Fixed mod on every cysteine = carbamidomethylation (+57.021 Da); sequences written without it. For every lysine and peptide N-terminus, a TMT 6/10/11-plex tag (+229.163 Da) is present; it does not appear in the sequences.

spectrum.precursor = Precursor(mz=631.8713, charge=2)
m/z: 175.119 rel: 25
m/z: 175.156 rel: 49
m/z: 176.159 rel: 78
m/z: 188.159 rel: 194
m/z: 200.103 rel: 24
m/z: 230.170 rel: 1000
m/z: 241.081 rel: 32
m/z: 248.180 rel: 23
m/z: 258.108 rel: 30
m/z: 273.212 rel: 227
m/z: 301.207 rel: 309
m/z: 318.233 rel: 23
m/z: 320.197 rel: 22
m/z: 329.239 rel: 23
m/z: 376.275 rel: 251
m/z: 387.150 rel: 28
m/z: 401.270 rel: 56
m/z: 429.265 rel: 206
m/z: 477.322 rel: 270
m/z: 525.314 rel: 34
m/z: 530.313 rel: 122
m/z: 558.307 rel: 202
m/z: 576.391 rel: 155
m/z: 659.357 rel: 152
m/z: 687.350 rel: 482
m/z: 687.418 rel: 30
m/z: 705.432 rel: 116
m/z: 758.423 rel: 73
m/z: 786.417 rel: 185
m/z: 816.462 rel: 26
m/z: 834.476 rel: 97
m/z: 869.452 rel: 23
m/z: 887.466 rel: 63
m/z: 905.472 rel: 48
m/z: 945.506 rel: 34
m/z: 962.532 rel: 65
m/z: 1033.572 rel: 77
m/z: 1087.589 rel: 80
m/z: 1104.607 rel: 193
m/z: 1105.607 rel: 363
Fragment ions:
* 376.275 = y1+
* 477.322 = y2+
* 576.391 = y3+
* 705.432 = y4+
* 834.476 = y5+
* 962.532 = y6+
* 301.207 = b1+
* 429.265 = b2+
* 558.307 = b3+
* 687.350 = b4+
* 786.417 = b5+
* 887.466 = b6+
* 687.418 = y4-H2O+
* 816.462 = y5-H2O+
* 945.506 = y6-NH3+
* 869.452 = b6-H2O+
* 273.212 = a1+
* 401.270 = a2+
* 530.313 = a3+
* 659.357 = a4+
* 758.423 = a5+
* 258.108 = int(QE)
* 387.150 = int(QEE)
* 230.170 = cleaved tag
Peptide matches:
#1 AQEEVTK, probability 0.99
Chemical formula: C49[13C]8H97N11[15N]2O18
Calculated mass: 1261.7284 Da
Bonds covered: 6 of 6
Organism: Homo sapiens

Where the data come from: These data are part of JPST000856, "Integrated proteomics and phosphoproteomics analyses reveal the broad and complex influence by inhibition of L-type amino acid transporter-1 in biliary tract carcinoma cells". The biological source of the sample is Homo sapiens. Experimental condition: strain: KKU-213; material: biliary tract cancer cells; extract: whole proteome. The protein sample was treated with trypsin for digestion. Instrument used: Q Exactive.